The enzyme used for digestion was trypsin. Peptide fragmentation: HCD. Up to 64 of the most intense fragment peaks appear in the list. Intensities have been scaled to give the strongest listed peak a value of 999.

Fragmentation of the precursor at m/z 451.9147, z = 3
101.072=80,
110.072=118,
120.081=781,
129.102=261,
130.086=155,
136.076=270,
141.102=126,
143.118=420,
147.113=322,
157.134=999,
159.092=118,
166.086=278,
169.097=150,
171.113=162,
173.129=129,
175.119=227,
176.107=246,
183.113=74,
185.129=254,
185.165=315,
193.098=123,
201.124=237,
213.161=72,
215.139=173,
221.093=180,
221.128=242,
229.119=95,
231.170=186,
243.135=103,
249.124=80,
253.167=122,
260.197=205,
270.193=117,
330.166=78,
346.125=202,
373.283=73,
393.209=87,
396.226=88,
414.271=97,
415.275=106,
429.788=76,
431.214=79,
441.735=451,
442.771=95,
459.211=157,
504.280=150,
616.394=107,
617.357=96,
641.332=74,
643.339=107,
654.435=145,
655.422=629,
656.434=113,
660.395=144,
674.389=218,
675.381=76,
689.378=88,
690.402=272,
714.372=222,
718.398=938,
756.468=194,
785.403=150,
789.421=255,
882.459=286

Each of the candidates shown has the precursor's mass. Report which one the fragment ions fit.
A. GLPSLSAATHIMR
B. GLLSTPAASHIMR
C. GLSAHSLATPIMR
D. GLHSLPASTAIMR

Candidate B: GLLSTPAASHIMR. Number of matched b and y ions: 2 for A, 8 for B, 2 for C and 2 for D.

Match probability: 99%
Fragment assignments:
immonium H: 110.072
a2: 143.118
b2: 171.113
y1: 175.119
y7^2: 393.209
y8^2: 441.735
y5: 643.339
y6: 714.372
y7: 785.403
y8: 882.459